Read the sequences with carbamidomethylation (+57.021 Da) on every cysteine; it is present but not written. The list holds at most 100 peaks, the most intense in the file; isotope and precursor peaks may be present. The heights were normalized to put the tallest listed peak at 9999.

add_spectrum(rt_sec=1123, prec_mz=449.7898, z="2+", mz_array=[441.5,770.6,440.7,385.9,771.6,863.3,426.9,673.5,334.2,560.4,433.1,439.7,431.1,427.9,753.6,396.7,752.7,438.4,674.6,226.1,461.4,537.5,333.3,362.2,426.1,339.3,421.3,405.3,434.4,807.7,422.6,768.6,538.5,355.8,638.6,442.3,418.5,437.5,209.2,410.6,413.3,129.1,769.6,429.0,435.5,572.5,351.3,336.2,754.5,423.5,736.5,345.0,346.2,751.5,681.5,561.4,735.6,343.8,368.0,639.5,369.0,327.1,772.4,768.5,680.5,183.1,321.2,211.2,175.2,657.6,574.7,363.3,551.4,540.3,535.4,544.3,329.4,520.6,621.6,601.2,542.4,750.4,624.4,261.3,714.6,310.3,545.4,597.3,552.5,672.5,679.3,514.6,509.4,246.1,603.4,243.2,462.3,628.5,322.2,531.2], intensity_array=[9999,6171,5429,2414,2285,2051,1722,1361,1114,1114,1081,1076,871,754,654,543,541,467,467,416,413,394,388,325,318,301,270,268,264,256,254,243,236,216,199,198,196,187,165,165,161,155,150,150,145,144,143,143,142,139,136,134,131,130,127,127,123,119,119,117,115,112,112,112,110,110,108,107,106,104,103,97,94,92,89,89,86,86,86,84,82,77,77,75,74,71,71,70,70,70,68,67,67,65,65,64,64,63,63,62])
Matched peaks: y3 +TNK = 362.2, y4 +V = 461.4, y5 +V = 560.4, y6 +I = 673.5, y7 +P = 770.6, y7(2+) = 385.9, b2 +KP = 226.1, b3 +I = 339.3, b4 +V = 438.4, b5 +V = 537.5, y7-NH3 = 753.6, b4-NH3 = 421.3, p-H2O(2+) = 440.7, y3 iso1 = 363.3, y4 iso1 = 462.3, y5 iso1 = 561.4, y6 iso1 = 674.6, y7-NH3 iso1 = 754.5, y7 iso1 = 771.6
Putative IDs:
1) KPIVVTNK, 0.99
Theoretical neutral mass: 897.5648 Da; Explained intensity: 44%; Stretches of unproven order: T6-K8

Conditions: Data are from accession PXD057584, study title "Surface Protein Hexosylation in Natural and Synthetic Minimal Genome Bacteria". Species in the dataset: Mycoplasmoides genitalium G37 and Mycoplasma mycoides subsp. capri str. GM12. Sample details: strain: JCVI-Syn3A; material: membrane-enriched cell fraction; genotype: synthetic minimal genome; medium: SP4 medium with 3 mg/mL maltose; time: stationary phase; extract: trypsin/Lys-C digest, C18 cleanup. Protein cleavage by trypsin. Spectrometer: LTQ Orbitrap Velos Pro. Fragment tolerance: 0.5 m/z.